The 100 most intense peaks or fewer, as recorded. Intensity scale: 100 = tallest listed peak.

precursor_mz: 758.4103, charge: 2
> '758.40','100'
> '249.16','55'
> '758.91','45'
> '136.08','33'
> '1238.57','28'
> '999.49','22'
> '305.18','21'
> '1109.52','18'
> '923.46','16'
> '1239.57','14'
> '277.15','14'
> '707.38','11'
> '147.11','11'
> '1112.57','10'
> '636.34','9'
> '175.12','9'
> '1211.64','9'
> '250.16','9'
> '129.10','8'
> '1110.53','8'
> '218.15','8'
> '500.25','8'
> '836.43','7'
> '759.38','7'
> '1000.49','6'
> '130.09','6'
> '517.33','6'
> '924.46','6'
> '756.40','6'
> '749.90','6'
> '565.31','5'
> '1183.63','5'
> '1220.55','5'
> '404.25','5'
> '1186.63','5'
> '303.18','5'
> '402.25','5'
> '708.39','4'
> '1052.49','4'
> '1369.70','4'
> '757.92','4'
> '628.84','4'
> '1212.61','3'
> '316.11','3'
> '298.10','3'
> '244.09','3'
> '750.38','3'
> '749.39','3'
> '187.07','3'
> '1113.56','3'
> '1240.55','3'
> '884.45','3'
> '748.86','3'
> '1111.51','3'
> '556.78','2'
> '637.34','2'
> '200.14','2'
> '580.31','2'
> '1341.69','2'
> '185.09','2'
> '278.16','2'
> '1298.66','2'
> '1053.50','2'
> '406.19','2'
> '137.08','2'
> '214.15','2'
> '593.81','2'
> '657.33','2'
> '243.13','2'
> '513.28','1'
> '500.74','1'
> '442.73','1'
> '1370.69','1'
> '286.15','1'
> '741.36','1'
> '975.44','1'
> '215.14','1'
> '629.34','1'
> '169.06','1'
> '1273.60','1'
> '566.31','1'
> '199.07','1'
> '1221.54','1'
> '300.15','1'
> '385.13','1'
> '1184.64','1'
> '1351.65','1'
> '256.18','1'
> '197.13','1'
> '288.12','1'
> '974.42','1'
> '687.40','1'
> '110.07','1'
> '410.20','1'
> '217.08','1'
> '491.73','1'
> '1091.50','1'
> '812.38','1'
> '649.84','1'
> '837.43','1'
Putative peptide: RVQEGSVQDLVSAK
Probability: 99%
Calculated mass: 1514.8053 Da
Matched intensity: 24%
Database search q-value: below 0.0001
Source protein: PilH (pilH, O30385)
Precursor neutral mass: 1514.806 Da
Matched peaks:
129.10  y1-H2O
130.09  y1-NH3
147.11  y1
200.14  y2-H2O
218.15  y2
256.18  b2
305.18  y3
404.25  y4
442.73  b8++
491.73  b9-NH3++
500.25  b9++
500.74  b9++ 13C
513.28  b4
517.33  y5
556.78  b10++
629.34  a6
649.84  b12++
657.33  b6
749.90  p-NH3++
756.40  b7
884.45  b8
999.49  b9
1000.49  b9 13C
1112.57  b10
1183.63  a11
1184.64  a11 13C
1211.64  b11
1298.66  b12
1341.69  y13-H2O
1369.70  b13
Another precursor seems to contribute: YIEGESEAAYVQR/2 at m/z 757.86, with y1 175.12, b2 277.15, y2 303.18, y3 402.25, b3 406.19, y5 636.34, y6 707.38, y7 836.43, y8 923.46, y9 1052.49, y10 1109.52, y11 1238.57, y12 1351.65

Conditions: Organism(s): Myxococcus xanthus DK 1622. The sample: strain: DK1622 derivative. Proteolysis: trypsin. Analysis was carried out on Q Exactive.